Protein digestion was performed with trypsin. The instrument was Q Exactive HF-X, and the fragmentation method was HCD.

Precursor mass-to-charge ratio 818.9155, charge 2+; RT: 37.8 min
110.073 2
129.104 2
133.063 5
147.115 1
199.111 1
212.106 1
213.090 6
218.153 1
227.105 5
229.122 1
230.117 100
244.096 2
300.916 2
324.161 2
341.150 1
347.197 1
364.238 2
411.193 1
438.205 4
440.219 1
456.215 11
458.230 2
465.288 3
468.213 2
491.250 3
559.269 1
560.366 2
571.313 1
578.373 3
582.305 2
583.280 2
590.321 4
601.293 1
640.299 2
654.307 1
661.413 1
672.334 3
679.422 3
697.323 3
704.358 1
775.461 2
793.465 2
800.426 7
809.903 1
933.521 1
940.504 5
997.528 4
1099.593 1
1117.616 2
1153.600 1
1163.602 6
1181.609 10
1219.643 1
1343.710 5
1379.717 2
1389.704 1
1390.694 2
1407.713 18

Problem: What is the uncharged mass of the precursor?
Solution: Using (m/z − 1.00728) × 2, the mass is 1635.816 Da.

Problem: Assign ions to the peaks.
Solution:
y1	133.06
y2	230.12
y4	456.22
y6	640.30
y7	697.32
b3	364.24
b4	465.29
b5	578.37
b6	679.42
b7	793.47
b8	940.50
b9	997.53
b11	1181.61
b13	1407.71
b13++	704.36
y2-H2O	212.11
y2-NH3	213.09
y3-H2O	341.15
y4-H2O	438.21
b5-H2O	560.37
b6-H2O	661.41
b7-H2O	775.46
b9-CH4SO	933.52
b11-CH4SO	1117.62
b11-H2O	1163.60
b11-H2O++	582.31
b13-CH4SO	1343.71
b13-H2O	1389.70
b13-NH3	1390.69
a13	1379.72
parent-H2O++	809.90
int PE-CO	199.11
int PE	227.11
int PEP	324.16
int PSPE	411.19
imm(H)	110.07

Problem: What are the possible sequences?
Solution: ILHTLTNM(ox)GPSPEPN
Confidence: 0.99